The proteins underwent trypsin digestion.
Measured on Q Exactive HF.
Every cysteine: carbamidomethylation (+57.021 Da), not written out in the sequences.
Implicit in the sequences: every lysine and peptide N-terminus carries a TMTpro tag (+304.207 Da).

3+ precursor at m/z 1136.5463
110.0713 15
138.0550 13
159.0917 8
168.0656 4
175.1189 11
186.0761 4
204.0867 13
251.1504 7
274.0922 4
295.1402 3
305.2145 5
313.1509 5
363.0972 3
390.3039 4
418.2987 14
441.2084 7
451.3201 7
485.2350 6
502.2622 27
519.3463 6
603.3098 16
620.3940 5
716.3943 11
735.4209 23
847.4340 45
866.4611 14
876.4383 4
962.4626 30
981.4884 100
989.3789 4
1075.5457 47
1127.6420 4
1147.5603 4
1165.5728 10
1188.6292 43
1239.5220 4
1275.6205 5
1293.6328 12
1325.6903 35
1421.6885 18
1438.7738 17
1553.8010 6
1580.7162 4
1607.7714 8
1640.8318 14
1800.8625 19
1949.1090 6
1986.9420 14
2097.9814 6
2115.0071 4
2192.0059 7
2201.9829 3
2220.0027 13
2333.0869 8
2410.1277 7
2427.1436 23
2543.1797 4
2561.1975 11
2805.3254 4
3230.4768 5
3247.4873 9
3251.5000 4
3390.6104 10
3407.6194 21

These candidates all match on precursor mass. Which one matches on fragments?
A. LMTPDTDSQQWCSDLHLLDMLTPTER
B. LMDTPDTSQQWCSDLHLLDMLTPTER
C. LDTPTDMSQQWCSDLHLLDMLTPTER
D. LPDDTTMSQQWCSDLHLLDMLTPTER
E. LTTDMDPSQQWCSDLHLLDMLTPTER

Answer: E
The b and y ions that match come to 24 for A, 24 for B, 24 for C, 24 for D and 30 for E.

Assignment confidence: confident
Fragment annotation: 110.07 is imm(H), 159.09 is imm(W), 175.12 is y1, 251.15 is LH internal, 295.14 is PSQ-H2O internal, 305.21 is cleaved tag, 313.15 is PSQ internal, 363.10 is CSD internal, 390.30 is a1, 418.30 is b1, 441.21 is PSQQ internal, 485.24 is y4-NH3, 502.26 is y4, 519.35 is b2, 603.31 is y5, 620.39 is b3, 716.39 is y6, 735.42 is b4, 847.43 is y7, 866.46 is b5, 962.46 is y8, 981.49 is b6, 1075.55 is y9, 1147.56 is b8-H2O, 1165.57 is b8, 1188.63 is y10, 1275.62 is b9-H2O, 1293.63 is b9, 1325.69 is y11, 1421.69 is b10, 1438.77 is y12, 1553.80 is y13, 1607.77 is b11, 1640.83 is y14, 1800.86 is y15, 1986.94 is y16, 2097.98 is y17-NH3, 2115.01 is y17, 2192.01 is a16, 2201.98 is b16-H2O, 2220.00 is b16, 2333.09 is b17, 2410.13 is y20-NH3, 2427.14 is y20, 2543.18 is b19-H2O, 2561.20 is b19, 2805.33 is b21, 3407.62 is prec